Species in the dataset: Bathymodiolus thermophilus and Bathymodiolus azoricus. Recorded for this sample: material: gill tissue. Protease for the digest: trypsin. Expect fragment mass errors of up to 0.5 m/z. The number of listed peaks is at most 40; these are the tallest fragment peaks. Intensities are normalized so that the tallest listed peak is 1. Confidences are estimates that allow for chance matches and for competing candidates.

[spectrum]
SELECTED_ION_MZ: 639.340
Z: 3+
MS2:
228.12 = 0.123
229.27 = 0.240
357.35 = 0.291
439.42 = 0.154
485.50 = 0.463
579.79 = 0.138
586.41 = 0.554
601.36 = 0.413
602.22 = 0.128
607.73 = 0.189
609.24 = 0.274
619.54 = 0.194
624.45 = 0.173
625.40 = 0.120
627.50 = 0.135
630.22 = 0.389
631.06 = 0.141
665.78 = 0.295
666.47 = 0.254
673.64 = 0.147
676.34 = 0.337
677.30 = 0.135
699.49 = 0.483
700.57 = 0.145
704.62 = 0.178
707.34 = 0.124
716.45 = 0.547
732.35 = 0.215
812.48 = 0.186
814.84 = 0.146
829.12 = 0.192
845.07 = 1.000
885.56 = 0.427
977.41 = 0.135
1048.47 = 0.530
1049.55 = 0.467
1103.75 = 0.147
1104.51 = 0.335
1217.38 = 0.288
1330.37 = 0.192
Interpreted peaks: {"357.35": "y3 +PLK", "485.50": "y4 +Q", "586.41": "y5 +T", "699.49": "y6 +I", "812.48": "y7 +L", "845.07": "y15 2+", "228.12": "b2 +NI", "619.54": "b5 +FDE", "732.35": "b6 +I", "1104.51": "b10", "1217.38": "b11 +L", "609.24": "b11 2+", "665.78": "b12 2+ +I", "716.45": "b13 2+ +T", "829.12": "b15 2+ +QP", "885.56": "b16 2+ +L", "601.36": "b5-H2O", "707.34": "b13-H2O 2+", "602.22": "b5-H2O iso1", "700.57": "y6 iso1"}
Proposed sequence: NIFDEIADDALITQPLK (99%)
Modified residues: none
Elemental formula: C86H138N20O29
Matched intensity: 61%
Cleavages seen: 10 of 16
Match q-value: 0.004
Observed mass: 1914.998 Da
Specificity: one end was not made by the enzyme
Order not shown by the fragments: N1-I2, F3-E5, A7-A10